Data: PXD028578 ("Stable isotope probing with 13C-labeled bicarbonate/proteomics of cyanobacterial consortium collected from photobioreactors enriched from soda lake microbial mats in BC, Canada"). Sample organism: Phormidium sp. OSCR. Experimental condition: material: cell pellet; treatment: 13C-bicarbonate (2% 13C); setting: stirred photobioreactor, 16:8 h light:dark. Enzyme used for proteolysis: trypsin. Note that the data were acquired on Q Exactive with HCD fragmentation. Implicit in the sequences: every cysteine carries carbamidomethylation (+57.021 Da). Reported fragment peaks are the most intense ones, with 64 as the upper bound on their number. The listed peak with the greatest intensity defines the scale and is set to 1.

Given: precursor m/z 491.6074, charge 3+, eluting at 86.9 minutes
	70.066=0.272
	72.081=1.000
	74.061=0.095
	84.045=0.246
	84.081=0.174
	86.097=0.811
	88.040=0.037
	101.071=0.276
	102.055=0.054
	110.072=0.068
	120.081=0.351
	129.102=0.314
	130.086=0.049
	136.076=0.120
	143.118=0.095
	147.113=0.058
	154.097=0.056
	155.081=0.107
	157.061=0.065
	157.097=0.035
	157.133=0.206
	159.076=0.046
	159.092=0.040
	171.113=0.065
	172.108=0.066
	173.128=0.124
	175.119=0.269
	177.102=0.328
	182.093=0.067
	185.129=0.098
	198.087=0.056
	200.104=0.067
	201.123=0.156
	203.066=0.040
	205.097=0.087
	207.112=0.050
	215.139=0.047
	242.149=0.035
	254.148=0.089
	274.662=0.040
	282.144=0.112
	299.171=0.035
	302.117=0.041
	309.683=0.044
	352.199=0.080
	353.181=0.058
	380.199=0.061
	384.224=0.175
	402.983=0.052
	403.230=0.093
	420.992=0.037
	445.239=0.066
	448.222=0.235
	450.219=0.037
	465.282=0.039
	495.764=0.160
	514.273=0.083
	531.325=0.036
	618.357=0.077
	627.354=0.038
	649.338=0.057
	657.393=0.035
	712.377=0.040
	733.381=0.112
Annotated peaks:
72.081,V immonium
74.061,T immonium
84.045,Q-NH3 immonium
84.081,K-NH3 immonium
86.097,L/I immonium
88.040,D immonium
101.071,a1+
129.102,int GV-CO
143.118,int AV-CO
157.097,int GV
157.133,int AI-CO
159.076,int TG
171.113,int AV
172.108,a2+
175.119,y1+
182.093,b2-H2O+
185.129,int AI
200.104,b2+
203.066,int DS
215.139,int IT
242.149,int AVA
282.144,b3-NH3+
299.171,b3+
309.683,y5++
352.199,b4-H2O+
353.181,b4-NH3+
403.230,y3+
445.239,y8++
465.282,b5-H2O+
495.764,y9++
531.325,y4+
618.357,y5+
733.381,y6+
Suggested sequence: QAVAITGVDSKLDR (confident)
Modifications: none; Elemental formula: C62H109N19O22; Precursor mass error: +0.6 ppm; Share of listed intensity explained: 62%; Backbone bonds with an ion: 9 of 13; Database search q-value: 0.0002; Order not shown by the fragments: Q1-A2, A4-I5, G7-V8, L12-D13